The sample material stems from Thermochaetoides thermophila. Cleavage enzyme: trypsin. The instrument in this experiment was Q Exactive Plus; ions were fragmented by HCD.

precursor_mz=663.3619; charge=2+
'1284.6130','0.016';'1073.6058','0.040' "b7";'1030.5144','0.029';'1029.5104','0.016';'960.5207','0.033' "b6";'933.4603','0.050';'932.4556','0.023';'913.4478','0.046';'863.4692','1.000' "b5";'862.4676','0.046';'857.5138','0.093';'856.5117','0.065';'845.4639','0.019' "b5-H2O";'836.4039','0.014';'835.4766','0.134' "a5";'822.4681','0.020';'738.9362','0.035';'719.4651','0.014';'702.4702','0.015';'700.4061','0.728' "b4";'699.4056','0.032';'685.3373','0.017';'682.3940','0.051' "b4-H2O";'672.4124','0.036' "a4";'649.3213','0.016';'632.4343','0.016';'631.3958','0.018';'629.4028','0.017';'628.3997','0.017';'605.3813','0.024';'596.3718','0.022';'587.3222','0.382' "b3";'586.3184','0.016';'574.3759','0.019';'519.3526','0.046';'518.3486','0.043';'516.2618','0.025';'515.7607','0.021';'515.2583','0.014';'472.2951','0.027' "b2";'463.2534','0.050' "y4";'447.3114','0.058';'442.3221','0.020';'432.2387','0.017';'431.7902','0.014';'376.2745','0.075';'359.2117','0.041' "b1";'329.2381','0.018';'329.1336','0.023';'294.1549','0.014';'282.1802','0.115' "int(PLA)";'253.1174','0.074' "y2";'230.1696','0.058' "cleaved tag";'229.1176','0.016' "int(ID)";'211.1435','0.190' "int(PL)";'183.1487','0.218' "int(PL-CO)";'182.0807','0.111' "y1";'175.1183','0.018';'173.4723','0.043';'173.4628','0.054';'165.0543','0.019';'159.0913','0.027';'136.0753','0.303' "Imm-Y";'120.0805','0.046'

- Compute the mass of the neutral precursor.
  In daltons, 1324.709, from (m/z − 1.00728) × 2.

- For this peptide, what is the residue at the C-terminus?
  Tyrosine, written Y.

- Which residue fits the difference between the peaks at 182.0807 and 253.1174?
  The match is alanine (A): gap 71.0367, residue mass 71.0371.

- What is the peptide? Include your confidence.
  1. (tmt)-EIDLYPLAY - very strong

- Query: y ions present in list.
  y1, y2 and y4.

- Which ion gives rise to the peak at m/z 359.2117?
  Peak m/z 359.2117 -> b1: the first residue (E), charge 1+.